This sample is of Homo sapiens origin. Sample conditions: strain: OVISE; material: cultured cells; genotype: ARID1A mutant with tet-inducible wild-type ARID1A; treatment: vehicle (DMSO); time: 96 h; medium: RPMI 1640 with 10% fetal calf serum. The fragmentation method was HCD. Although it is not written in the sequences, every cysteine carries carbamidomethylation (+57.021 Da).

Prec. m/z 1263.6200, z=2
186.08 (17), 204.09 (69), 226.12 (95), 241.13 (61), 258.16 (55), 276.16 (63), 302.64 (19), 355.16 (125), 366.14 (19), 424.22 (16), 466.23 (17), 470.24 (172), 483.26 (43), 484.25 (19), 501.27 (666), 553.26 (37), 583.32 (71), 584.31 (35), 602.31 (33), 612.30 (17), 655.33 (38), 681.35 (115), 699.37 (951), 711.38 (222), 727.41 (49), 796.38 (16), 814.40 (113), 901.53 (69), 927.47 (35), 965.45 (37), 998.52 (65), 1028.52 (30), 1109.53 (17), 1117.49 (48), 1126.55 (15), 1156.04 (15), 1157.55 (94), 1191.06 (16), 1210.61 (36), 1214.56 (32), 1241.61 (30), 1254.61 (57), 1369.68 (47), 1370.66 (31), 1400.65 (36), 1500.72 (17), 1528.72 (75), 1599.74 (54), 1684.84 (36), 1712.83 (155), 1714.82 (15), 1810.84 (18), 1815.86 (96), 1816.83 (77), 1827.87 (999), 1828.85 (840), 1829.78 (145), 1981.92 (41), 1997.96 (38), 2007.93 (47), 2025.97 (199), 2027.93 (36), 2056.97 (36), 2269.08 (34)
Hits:
#1 TRPDLQPGYEGWQALDPTPQEK [99%]
Calculated monoisotopic mass: 2525.2187 Da | Share of listed intensity explained: 75% | Backbone bonds with an ion: 15 of 21 | Taxon: Homo sapiens | Measured neutral mass: 2525.225 Da | Order taken from the database: T1-R2, P3-D4, P7-Y9, P19-Q20, E21-K22
Peaks accounted for: 226.12: internal-QP, 241.13: b2-NH3, 258.16: b2, 276.16: y2, 355.16: internal-PQE, 424.22: internal-PTPQ, 470.24: b4, 483.26: y4-H2O, 484.25: y4-NH3, 501.27: y4, 553.26: internal-PTPQE, 583.32: b5, 584.31: y5-H2O, 602.31: y5, 681.35: y6-H2O, 699.37: y6, 711.38: b6, 796.38: y7-H2O, 814.40: y7, 927.47: y8, 998.52: y9, 1028.52: b9, 1109.53: y10-NH3, 1126.55: y20-NH3++, 1157.55: b10, 1214.56: b11, 1254.61: prec-H2O++, 1369.68: y12, 1400.65: b12, 1500.72: a13, 1528.72: b13, 1599.74: b14, 1684.84: a15, 1712.83: b15, 1810.84: b16-NH3, 1815.86: y16, 1827.87: b16, 2007.93: b18-H2O, 2025.97: b18, 2056.97: y18, 2269.08: y20